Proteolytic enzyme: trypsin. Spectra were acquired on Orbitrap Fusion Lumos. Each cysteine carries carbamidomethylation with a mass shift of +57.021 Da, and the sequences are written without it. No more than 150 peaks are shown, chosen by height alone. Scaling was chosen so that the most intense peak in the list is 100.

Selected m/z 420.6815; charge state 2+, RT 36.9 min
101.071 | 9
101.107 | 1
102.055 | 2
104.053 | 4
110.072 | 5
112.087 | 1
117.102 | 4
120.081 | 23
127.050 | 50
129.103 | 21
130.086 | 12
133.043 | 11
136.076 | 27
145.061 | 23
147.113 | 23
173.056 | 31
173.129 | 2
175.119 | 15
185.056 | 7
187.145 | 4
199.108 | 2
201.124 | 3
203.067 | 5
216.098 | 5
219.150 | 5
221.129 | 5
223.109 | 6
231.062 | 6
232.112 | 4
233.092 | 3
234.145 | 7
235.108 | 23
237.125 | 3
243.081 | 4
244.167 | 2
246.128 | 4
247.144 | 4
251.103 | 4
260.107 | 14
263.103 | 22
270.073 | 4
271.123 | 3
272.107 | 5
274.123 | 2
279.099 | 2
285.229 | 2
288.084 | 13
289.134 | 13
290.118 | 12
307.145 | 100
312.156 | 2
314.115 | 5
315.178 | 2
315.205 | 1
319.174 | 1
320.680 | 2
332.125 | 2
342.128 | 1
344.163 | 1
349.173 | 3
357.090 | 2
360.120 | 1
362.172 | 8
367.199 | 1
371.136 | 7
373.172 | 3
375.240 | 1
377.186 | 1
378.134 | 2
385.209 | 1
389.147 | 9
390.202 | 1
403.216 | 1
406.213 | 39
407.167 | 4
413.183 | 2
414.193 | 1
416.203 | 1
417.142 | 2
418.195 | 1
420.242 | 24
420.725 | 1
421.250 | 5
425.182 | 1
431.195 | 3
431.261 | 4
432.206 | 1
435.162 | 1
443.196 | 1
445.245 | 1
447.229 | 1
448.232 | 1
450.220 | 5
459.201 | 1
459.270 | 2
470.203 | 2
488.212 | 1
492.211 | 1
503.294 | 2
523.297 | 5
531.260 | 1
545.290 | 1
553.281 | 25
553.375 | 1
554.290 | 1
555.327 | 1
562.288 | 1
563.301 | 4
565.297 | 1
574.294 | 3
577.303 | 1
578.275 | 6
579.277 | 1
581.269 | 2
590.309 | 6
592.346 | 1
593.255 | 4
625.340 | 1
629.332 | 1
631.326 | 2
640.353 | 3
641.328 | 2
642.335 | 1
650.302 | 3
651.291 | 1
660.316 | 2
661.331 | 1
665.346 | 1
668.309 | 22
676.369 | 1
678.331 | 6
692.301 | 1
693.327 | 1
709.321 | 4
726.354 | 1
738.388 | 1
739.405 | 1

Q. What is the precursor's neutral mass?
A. Neutral mass: 839.348 Da; formula: (m/z − 1.00728) × 2.

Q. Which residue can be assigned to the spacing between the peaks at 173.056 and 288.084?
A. The two peaks differ by 115.028; this matches aspartate (D), residue mass 115.027.

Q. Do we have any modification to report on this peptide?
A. No.

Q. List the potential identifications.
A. GDDFVCK, probability 0.99

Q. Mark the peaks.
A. 147.113 (y1); 307.145 (y2); 406.213 (y3); 553.281 (y4); 668.309 (y5); 173.056 (b2); 288.084 (b3); 129.103 (y1-H2O); 130.086 (y1-NH3); 289.134 (y2-H2O); 290.118 (y2-NH3); 650.302 (y5-H2O); 270.073 (b3-H2O); 417.142 (b4-H2O); 145.061 (a2); 203.067 (internal DD-CO); 219.150 (internal FV-CO); 231.062 (internal DD); 232.112 (internal VC-CO); 235.108 (internal DF-CO); 247.144 (internal FV); 260.107 (internal VC); 263.103 (internal DF); 362.172 (internal DFV); 378.134 (internal DDF); 101.107 (immonium K); 120.081 (immonium F); 133.043 (immonium C(cam)); 554.290 (y4 M+1)
Probably co-isolated: YDITDSK, charge 2, m/z 421.20; its peaks: 234.145 (y2); 279.099 (b2); 349.173 (y3); 450.220 (y4); 563.301 (y5); 678.331 (y6)